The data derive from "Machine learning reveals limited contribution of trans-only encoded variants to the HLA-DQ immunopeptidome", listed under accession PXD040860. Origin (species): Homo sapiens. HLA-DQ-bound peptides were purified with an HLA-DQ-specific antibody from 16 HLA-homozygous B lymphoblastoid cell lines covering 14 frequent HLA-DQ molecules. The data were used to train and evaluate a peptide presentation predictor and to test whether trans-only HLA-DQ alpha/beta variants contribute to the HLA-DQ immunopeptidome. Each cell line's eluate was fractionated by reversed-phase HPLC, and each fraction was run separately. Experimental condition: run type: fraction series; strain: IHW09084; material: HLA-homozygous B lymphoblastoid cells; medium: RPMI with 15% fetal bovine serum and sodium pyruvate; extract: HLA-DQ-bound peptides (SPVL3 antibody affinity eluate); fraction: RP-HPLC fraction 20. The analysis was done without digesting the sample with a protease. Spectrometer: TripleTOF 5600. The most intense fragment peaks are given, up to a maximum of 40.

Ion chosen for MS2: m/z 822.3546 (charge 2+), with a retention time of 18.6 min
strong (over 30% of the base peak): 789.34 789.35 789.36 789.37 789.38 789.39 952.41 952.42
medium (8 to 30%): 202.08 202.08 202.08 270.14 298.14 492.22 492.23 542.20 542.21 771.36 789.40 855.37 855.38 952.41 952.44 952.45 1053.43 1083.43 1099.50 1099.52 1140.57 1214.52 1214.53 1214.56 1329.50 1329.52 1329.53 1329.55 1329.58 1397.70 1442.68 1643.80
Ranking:
1) SNLDDFYPAEEDTK (99%)
Formula: C71H102N16O29; Monoisotopic mass: 1642.6999 Da; Precursor mass error: -3.2 ppm; Bond coverage: 8 of 13; Protein match: Pericentriolar material 1 protein (PCM1, Q15154); Position in protein: 694-707; Observed mass: 1642.695 Da
Matched peaks: 492.23 y4, 789.37 y7, 952.42 y8, 1099.50 y9, 1214.52 y10, 1329.55 y11, 202.08 b2, 855.37 b7, 952.41 b8, 771.36 y7-H2O, 298.14 b3-NH3, 542.21 PAEED internal